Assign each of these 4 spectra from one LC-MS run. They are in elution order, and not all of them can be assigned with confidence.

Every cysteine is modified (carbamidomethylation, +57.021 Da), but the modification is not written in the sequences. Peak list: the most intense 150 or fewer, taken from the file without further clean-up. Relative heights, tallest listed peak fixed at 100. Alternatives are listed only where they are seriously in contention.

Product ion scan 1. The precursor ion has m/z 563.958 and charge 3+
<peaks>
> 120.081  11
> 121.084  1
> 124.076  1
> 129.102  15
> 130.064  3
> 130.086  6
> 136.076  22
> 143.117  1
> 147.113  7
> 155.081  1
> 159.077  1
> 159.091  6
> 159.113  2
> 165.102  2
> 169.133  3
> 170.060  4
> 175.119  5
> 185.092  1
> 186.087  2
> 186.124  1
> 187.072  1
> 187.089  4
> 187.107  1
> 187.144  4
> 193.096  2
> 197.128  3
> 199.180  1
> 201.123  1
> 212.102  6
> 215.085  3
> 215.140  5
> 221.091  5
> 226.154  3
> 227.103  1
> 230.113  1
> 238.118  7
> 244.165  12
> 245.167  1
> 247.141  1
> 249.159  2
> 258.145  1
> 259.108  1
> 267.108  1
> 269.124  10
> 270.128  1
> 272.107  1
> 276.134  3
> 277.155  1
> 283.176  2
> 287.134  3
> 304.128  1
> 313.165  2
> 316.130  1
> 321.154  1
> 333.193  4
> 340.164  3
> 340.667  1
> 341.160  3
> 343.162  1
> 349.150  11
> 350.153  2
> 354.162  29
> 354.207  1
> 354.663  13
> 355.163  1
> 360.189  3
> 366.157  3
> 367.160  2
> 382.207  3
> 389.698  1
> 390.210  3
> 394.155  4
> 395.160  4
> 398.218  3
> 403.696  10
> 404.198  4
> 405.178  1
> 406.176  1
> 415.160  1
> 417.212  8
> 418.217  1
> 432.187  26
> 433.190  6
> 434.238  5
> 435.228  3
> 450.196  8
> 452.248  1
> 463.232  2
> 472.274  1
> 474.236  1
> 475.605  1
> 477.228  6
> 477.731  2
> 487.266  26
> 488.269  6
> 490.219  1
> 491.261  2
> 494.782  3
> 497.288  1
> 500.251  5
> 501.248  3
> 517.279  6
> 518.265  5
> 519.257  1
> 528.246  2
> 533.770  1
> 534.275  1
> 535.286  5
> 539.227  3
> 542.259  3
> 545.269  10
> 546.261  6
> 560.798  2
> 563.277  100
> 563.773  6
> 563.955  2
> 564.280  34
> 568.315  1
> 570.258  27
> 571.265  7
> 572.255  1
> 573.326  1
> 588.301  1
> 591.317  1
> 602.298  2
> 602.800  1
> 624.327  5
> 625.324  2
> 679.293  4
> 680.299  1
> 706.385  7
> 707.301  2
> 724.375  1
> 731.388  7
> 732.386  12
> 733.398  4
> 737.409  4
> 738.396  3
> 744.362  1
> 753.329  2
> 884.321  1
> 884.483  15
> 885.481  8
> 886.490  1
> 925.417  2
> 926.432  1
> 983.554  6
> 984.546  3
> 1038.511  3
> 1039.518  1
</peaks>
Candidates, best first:
1. M[+15.9949]LTPE[-18.0106]HVFIHPGWK (confidence 45%)
2. M[+15.9949]LT[-18.0106]PEHVFIHPGWK (confidence 35%)
These differ only in where the modification sits.
Assigned peaks, taking the likeliest candidate:
120.081  Imm-F
121.084  Imm-F isotope
129.102  y(1)-H2O+
130.086  y(1)-NH3+
147.113  y(1)+
159.091  Imm-W
197.128  b(2)-CH4SO+
333.193  y(2)+
341.160  int(PGW)
354.162  b(6)++
354.663  b(6)++ isotope
355.163  b(6)++ 2nd isotope
390.210  y(3)+
398.218  int(FIH)
403.696  b(7)++
404.198  b(7)++ isotope
434.238  y(7)-NH3++
477.228  b(8)++
477.731  b(8)++ isotope
487.266  y(4)+
488.269  y(4)+ isotope
497.288  int(HVFI)
533.770  b(9)++
534.275  b(9)++ isotope
560.798  y(9)++
563.955  prec+++
570.258  b(5)+
571.265  b(5)+ isotope
602.298  b(10)++
602.800  b(10)++ isotope
624.327  y(5)+
737.409  y(6)+
884.483  y(7)+
885.481  y(7)+ isotope
886.490  y(7)+ 2nd isotope
983.554  y(8)+

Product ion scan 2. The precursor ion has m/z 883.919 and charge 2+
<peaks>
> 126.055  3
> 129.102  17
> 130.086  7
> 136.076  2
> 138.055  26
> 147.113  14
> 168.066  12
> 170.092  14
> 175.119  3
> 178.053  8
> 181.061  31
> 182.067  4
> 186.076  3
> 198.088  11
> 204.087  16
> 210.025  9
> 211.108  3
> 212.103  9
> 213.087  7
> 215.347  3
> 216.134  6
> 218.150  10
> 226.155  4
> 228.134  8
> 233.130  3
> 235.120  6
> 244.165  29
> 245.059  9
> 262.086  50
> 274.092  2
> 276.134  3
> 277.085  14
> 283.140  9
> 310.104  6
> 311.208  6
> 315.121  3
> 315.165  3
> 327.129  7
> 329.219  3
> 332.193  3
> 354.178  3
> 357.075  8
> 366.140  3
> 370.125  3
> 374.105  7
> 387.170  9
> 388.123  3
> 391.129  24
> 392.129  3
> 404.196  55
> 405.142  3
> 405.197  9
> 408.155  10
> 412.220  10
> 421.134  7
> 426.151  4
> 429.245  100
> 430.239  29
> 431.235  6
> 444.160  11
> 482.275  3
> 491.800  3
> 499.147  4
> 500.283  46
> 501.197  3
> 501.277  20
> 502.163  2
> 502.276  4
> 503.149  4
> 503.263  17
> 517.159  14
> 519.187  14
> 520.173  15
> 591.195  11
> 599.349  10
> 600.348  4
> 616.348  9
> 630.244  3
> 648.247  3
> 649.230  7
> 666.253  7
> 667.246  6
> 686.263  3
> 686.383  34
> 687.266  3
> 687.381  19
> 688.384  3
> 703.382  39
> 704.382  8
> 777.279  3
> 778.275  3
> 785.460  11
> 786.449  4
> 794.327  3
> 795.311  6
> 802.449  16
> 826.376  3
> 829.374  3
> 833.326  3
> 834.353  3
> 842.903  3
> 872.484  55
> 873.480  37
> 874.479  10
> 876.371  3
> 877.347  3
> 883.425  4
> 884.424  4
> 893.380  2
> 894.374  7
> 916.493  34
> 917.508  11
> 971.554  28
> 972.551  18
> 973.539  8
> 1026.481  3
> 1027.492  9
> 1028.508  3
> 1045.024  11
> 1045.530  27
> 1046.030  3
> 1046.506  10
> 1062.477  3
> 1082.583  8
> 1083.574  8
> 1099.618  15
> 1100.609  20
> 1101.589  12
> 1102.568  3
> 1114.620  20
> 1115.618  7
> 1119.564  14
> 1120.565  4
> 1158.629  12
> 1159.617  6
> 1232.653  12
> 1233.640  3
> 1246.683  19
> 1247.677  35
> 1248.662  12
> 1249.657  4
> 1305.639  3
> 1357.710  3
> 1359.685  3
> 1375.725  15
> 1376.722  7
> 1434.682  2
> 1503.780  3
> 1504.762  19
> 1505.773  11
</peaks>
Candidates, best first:
1. NM[+15.9949]EQFQ[+0.9840]VSVSVAPNAK as its M+1 isotope (confidence 90%)
Monoisotopic mass: 1764.8353 Da | Bonds covered: 14 of 15 | Species: Homo sapiens | Order not fixed by the main ion series: N1-M2
Assigned peaks:
129.102  y(1)-H2O+
130.086  y(1)-NH3+
147.113  y(1)+
198.088  b(2)-CH4SO+
212.103  int(PN)
218.150  y(2)+
245.059  b(2)-NH3+
262.086  b(2)+
276.134  int(QF)
277.085  int(M[+15.9949]E)
283.140  int(APN)
315.165  y(3)-NH3+
327.129  b(3)-CH4SO+
332.193  y(3)+
354.178  int(APNA)
374.105  b(3)-NH3+
391.129  b(3)+
392.129  b(3)+ isotope
405.142  int(M[+15.9949]EQ)
412.220  y(4)-NH3+
429.245  y(4)+
500.283  y(5)+
502.163  b(4)-NH3+
519.187  b(4)+
599.349  y(6)+
600.348  y(6)+ isotope
648.247  b(5)-H2O+
649.230  b(5)-NH3+
666.253  b(5)+
686.383  y(7)+
687.381  y(7)+ isotope
688.384  y(7)+ 2nd isotope
777.279  b(6)-H2O+
785.460  y(8)+
872.484  y(9)+
873.480  y(9)+ isotope
874.479  y(9)+ 2nd isotope
877.347  b(7)-NH3+
883.425  prec++
894.374  b(7)+
971.554  y(10)+
972.551  y(10)+ isotope
1082.583  y(11)-H2O+
1083.574  y(11)-NH3+
1247.677  y(12)+
1357.710  y(13)-H2O+
1375.725  y(13)+
1376.722  y(13)+ isotope
1504.762  y(14)+
1505.773  y(14)+ isotope

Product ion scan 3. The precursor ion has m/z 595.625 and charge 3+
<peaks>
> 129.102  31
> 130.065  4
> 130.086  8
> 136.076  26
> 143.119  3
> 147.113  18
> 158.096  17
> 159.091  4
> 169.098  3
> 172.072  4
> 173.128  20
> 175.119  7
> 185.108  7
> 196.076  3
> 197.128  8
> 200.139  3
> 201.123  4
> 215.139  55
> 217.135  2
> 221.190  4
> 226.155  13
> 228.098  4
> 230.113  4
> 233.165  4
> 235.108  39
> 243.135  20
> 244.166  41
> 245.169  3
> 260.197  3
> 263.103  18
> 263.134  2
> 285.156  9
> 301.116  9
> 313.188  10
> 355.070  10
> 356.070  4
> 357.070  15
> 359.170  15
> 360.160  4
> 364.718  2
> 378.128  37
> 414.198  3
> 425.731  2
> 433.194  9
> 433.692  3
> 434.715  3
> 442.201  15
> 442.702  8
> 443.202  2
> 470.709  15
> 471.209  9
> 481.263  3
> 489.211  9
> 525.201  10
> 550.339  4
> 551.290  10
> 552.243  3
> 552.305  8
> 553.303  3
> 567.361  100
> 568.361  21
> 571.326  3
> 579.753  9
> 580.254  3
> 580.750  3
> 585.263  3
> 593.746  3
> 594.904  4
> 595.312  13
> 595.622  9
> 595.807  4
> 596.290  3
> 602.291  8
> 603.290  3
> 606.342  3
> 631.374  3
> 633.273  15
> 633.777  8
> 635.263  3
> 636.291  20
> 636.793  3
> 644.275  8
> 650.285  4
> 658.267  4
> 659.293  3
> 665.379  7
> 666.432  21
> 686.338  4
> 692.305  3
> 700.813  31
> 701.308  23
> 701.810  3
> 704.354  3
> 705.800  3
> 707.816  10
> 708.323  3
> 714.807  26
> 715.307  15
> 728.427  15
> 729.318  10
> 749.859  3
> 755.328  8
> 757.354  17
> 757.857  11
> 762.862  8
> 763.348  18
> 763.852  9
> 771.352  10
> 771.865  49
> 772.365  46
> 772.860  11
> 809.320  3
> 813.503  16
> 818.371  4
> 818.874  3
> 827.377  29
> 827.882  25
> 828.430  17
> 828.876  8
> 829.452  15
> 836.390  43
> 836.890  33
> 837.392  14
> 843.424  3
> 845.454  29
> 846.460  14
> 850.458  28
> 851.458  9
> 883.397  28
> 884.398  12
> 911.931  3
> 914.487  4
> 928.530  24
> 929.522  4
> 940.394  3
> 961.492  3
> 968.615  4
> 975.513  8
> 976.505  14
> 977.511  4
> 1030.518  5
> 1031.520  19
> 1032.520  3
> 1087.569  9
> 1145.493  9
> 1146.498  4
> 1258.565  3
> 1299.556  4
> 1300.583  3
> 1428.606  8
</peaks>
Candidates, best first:
1. IEGNLIFDPNNYLPK with a potassium ion in place of a proton (+37.956 Da); the site is not settled (confidence 90%)
Species: Homo sapiens
Assigned peaks:
129.102  y(1)-H2O+
130.086  y(1)-NH3+
136.076  Imm-Y
147.113  y(1)+
215.139  a(2)+
226.155  y(2)-H2O+
243.135  b(2)+
244.166  y(2)+
245.169  y(2)+ isotope
285.156  int(GNL)
301.116  int(EGN)
414.198  b(4)+
489.211  int(PNNY)
595.622  prec+++
602.291  int(PNNYL)
603.290  int(PNNYL) isotope
686.338  y(11)++
762.862  y(13)-H2O++
763.348  y(13)-NH3++
763.852  y(13)-NH3++ isotope
771.865  y(13)++
772.365  y(13)++ isotope
772.860  y(13)++ 2nd isotope
827.377  y(14)-H2O++
827.882  y(14)-H2O++ isotope
828.430  y(7)-NH3+
836.390  y(14)++
836.890  y(14)++ isotope
837.392  y(14)++ 2nd isotope
845.454  y(7)+
846.460  y(7)+ isotope
1145.493  y(9)+
1146.498  y(9)+ isotope
1258.565  y(10)+
1428.606  b(12)+

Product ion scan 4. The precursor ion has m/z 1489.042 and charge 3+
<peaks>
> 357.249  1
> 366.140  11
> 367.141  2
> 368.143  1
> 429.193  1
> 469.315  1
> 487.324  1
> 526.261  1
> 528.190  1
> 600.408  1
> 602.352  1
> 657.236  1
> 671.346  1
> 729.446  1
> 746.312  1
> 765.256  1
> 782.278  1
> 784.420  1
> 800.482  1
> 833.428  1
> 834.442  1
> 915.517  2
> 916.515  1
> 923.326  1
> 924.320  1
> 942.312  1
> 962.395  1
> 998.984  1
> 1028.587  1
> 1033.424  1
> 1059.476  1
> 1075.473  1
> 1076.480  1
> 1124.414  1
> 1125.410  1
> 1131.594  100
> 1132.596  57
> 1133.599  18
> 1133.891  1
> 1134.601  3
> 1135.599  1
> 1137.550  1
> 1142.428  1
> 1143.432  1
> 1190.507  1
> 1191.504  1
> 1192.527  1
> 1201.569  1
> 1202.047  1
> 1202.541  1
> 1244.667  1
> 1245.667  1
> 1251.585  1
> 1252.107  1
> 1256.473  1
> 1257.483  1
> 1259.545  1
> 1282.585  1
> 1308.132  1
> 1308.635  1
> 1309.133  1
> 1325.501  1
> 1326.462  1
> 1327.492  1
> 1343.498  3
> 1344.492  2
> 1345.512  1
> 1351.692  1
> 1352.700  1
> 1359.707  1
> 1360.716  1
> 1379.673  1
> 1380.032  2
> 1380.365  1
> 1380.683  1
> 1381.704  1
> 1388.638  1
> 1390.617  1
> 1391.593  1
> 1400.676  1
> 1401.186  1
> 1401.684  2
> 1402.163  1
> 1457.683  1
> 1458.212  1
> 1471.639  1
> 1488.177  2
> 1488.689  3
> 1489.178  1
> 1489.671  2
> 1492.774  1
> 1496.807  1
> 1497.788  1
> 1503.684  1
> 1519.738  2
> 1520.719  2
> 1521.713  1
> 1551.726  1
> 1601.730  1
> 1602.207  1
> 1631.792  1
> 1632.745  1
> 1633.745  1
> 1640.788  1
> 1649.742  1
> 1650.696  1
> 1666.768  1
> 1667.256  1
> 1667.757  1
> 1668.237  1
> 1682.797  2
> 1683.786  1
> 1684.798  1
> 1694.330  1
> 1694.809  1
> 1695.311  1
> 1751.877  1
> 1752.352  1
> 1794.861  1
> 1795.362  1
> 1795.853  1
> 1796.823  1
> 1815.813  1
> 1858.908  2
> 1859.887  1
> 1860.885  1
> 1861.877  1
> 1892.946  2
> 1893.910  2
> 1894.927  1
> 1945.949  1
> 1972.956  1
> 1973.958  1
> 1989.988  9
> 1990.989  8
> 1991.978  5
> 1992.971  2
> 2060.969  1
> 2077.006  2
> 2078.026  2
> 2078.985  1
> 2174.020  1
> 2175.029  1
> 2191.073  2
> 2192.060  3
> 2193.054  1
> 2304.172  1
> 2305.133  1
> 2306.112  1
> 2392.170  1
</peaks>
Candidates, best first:
1. YVEQNQNSICNSLLWLVENYQLDN[+0.9840]GSFKENSQYQPIK as its M+1 isotope (confidence 40%)
Assigned peaks:
357.249  y(3)+
998.984  y(17)++
1059.476  b(9)-NH3+
1137.550  y(19)++
1202.047  y(20)++
1202.541  y(20)++ isotope
1251.585  y(21)++
1308.132  y(22)++
1308.635  y(22)++ isotope
1309.133  y(22)++ 2nd isotope
1381.704  y(11)+
1640.788  y(14)+
1694.809  y(28)++
1695.311  y(28)++ isotope
1794.861  y(30)++
1795.362  y(30)++ isotope
1795.853  y(30)++ 2nd isotope
1945.949  b(16)-NH3+
1972.956  y(33)++
2174.020  b(18)-NH3+
2175.029  b(18)-NH3+ isotope
2191.073  b(18)+
2192.060  b(18)+ isotope
2193.054  b(18)+ 2nd isotope
2305.133  b(19)+

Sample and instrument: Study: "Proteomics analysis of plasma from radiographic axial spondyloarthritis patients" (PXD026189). Sample origin: Homo sapiens. Plasma depleted of six abundant proteins (Hu6 affinity cartridge), short SDS-PAGE migration, single band excised, trypsin digestion, label-free LC-MS/MS on Q Exactive HF. Sample conditions: material: depleted plasma; treatment: adalimumab; clinical group: axial spondyloarthritis, non-responder. Proteolysis was carried out with trypsin. Note that the instrument was Q Exactive HF.